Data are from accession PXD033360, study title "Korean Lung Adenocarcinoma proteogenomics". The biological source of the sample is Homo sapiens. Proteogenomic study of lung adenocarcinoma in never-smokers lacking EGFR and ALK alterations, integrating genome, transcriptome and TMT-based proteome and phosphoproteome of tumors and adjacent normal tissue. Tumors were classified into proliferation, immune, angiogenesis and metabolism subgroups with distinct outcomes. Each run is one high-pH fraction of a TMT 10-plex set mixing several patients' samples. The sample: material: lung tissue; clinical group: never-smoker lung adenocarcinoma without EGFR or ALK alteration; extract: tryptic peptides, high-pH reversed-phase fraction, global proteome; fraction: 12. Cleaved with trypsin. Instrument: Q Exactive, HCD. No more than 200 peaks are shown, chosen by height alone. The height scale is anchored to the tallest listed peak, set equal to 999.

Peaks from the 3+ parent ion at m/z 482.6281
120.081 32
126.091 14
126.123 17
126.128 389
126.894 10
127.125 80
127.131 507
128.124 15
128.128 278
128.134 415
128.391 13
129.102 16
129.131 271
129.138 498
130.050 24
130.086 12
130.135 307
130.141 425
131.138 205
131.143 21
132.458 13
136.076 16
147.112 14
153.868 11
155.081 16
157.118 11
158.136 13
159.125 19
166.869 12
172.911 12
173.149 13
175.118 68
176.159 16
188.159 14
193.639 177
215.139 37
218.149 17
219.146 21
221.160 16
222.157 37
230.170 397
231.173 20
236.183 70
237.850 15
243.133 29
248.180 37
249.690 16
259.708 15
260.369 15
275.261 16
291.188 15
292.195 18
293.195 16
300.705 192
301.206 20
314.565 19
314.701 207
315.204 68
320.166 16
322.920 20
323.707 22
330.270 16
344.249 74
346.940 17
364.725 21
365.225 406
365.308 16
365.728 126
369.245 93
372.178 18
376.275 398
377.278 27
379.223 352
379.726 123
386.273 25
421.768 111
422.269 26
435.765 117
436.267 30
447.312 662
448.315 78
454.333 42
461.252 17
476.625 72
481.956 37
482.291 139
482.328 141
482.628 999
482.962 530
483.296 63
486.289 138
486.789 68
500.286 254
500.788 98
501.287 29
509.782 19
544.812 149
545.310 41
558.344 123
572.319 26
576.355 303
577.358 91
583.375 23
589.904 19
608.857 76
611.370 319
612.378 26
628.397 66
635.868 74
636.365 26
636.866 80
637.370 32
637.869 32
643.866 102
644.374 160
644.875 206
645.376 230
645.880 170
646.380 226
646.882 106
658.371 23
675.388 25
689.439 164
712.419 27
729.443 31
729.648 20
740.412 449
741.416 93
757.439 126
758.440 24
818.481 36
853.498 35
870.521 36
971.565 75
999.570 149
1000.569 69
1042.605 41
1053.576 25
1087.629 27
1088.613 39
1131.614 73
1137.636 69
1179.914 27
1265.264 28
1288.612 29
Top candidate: [TMT6plex]-RLEELEAK[TMT6plex] [99%]
Modifications: a TMT 6/10/11-plex tag on the N-terminus and a TMT 6/10/11-plex tag on K8 | Elemental formula: C58[13C]8H114N14[15N]2O19 | Calculated mass: 1444.8655 Da | Mass error: -2.1 ppm | Bond coverage: 6 of 7 | Observed mass: 1444.862 Da
What each peak is: [(376.275, "y1"), (447.312, "y2"), (576.355, "y3"), (689.439, "y4"), (818.481, "y5"), (386.273, "b1"), (193.639, "b1²⁺"), (628.397, "b3"), (314.701, "b3²⁺"), (757.439, "b4"), (379.223, "b4²⁺"), (870.521, "b5"), (435.765, "b5²⁺"), (999.570, "b6"), (500.286, "b6²⁺"), (558.344, "y3-H2O"), (1042.605, "y7-H2O"), (611.370, "b3-NH3"), (740.412, "b4-NH3"), (853.498, "b5-NH3"), (1053.576, "b7-NH3"), (729.443, "a4"), (971.565, "a6"), (476.625, "precursor-H2O³⁺"), (482.628, "precursor³⁺"), (215.139, "int LE-CO"), (243.133, "int LE"), (372.178, "int LEE"), (230.170, "tag ion"), (126.123, "tag reporter"), (126.128, "tag reporter"), (127.125, "tag reporter"), (127.131, "tag reporter"), (128.124, "tag reporter"), (128.128, "tag reporter"), (128.134, "tag reporter"), (129.131, "tag reporter"), (129.138, "tag reporter"), (130.135, "tag reporter"), (130.141, "tag reporter"), (131.138, "tag reporter"), (131.143, "tag reporter"), (231.173, "tag ion M+1"), (315.204, "b3²⁺ M+1"), (377.278, "y1 M+1"), (379.726, "b4²⁺ M+1"), (436.267, "b5²⁺ M+1"), (448.315, "y2 M+1"), (482.962, "precursor³⁺ M+1"), (483.296, "precursor³⁺ M+2"), (500.788, "b6²⁺ M+1"), (501.287, "b6²⁺ M+2"), (577.358, "y3 M+1"), (612.378, "b3-NH3 M+1"), (741.416, "b4-NH3 M+1"), (758.440, "b4 M+1"), (1000.569, "b6 M+1")]